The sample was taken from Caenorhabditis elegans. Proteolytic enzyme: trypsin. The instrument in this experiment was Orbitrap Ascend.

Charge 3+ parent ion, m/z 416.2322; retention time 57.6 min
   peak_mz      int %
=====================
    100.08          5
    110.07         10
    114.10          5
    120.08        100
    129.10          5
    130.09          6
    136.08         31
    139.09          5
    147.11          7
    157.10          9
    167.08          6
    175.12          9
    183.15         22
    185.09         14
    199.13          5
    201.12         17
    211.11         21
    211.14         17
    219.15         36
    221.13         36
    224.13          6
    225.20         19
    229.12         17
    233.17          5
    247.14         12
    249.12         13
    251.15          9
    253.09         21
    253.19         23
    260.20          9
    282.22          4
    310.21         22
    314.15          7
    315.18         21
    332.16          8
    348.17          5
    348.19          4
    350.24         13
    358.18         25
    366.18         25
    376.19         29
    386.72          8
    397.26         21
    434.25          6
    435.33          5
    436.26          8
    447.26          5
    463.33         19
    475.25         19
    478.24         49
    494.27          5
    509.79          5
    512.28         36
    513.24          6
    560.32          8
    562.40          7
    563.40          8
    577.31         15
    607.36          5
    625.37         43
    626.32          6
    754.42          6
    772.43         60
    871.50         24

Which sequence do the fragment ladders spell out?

Precursor m/z = 416.2322, charge = 3+, neutral mass = 1245.675 Da.

y series from the C-terminal end, starting value H2O + H+ (19.018):
y1 147.11: +128.09 = K
y2 260.20: +113.09 = L/I
y3 397.26: +137.06 = H
y4 512.28: +115.02 = D
y5 625.37: +113.09 = L/I
y6 772.43: +147.06 = F
y7 871.50: +99.07 = V
Subtract the last y ion from the whole peptide (MH+): 375.18 = a gap (residues unknown)

b ions in order from the N-terminus, measured from a proton (1.007):
b2 229.12: +228.11 = a gap (could be D + L/I, or E + V, or M + P, in either order)
b3 376.19: +147.07 = F
b4 475.25: +99.06 = V

Result: [228.11 Da]FVFLDHLK, incomplete where a mass is shown. Mass does not tell L from I, so L stands for either.

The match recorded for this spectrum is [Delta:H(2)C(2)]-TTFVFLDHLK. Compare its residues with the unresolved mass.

228.11: [Delta:H(2)C(2)]-TT, 228.111 by calculation
Peptide mass: 1245.676 Da (calculated).

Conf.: fairly confident
Annotation: 100.08: a1 | 110.07: Imm-H | 120.08: Imm-F | 129.10: y1-H2O | 130.09: y1-NH3 | 147.11: y1 | 199.13: y3^2 | 201.12: a2 | 211.11: b2-H2O | 219.15: int. FV-CO | 221.13: int. TF-CO | 229.12: b2 | 247.14: int. FV | 249.12: int. TF | 251.15: int. HL | 253.09: int. DH | 260.20: y2 | 348.19: a3 | 358.18: b3-H2O | 366.18: int. LDH | 376.19: b3 | 386.72: y6^2 | 397.26: y3 | 436.26: y7^2 | 447.26: a4 | 475.25: b4 | 494.27: y4-H2O | 509.79: y8^2 | 512.28: y4 | 513.24: int. FLDH | 560.32: y9^2 | 607.36: y5-H2O | 625.37: y5 | 754.42: y6-H2O | 772.43: y6 | 871.50: y7